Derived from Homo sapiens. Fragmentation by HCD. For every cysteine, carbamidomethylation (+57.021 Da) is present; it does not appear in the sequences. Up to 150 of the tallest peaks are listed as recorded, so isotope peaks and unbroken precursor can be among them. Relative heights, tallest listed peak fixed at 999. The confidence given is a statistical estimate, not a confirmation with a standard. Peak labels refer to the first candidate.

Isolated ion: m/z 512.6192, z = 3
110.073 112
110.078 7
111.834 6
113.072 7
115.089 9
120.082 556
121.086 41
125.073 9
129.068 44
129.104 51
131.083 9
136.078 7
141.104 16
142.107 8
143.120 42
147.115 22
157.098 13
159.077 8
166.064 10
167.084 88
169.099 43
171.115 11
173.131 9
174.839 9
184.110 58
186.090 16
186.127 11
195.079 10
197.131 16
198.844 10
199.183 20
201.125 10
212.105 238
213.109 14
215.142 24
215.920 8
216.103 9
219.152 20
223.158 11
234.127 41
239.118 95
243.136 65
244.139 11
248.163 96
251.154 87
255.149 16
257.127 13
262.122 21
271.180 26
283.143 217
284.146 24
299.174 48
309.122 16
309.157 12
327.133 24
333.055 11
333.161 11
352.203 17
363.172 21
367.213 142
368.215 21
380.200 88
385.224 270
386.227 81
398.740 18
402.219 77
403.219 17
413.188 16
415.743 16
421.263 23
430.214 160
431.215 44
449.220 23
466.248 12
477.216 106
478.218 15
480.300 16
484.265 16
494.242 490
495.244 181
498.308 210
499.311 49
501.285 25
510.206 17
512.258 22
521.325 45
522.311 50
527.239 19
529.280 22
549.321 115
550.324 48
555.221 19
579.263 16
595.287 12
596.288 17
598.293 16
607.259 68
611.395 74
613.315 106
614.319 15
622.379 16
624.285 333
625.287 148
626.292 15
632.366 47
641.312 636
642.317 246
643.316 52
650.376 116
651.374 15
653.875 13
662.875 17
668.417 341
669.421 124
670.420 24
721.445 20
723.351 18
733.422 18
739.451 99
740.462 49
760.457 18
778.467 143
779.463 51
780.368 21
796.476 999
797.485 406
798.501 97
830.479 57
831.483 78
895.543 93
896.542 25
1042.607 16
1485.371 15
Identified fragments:
796.476: y8
641.312: b6
120.082: immonium F
494.242: b5
797.485: y8 iso1
668.417: y6
624.285: b6-NH3
385.224: y3
642.317: b6 iso1
212.105: b2
283.143: NPA internal
498.308: y4
495.244: b5 iso1
430.214: PANF internal
625.287: b6-NH3 iso1
778.467: y8-H2O
367.213: y3-H2O
669.421: y6 iso1
110.073: immonium H
613.315: a6
477.216: b5-NH3
739.451: y7
248.163: y2
239.118: HT internal
895.543: y9
380.200: b4
251.154: IH internal
386.227: y3 iso1
611.395: y5
184.110: a2
643.316: b6 iso2
129.104: y1-H2O
499.311: y4 iso1
299.174: GAGI internal
129.068: GA internal
431.215: PANF internal iso1
169.099: PA internal
143.120: GI-CO internal
121.086: immonium F iso1
234.127: NF-CO internal
896.542: y9 iso1
284.146: NPA internal iso1
670.420: y6 iso2
421.263: GIIH internal
147.115: y1
529.280: PANFV internal
363.172: b4-NH3
368.215: y3-H2O iso1
780.368: b8-NH3
262.122: NF internal
721.445: y7-H2O
723.351: b7-NH3
398.740: y8++
662.875: y13++
352.203: a4
1042.607: y10
480.300: y4-H2O
141.104: PA-CO internal
186.090: AN internal
614.319: a6 iso1
626.292: b6-NH3 iso2
478.218: b5-NH3 iso1
213.109: b2 iso1
653.875: y13-H2O++
157.098: VG internal
309.157: b3
466.248: a5
171.115: GI internal
223.158: IH-CO internal
333.161: ANF internal
195.079: b2-NH3
Candidate peptides:
1. PNPANFVGAGIIHTK [0.99]
Formula: C70H110N20O19; Precursor error: +6.6 ppm; Matched intensity: 82%; Cleavages seen: 13 of 14; From protein: AP-2 complex subunit alpha-2 (AP2A2, O94973); Taxon: Homo sapiens; Neutral mass: 1534.836 Da; Residues the ladder does not order: P1-N2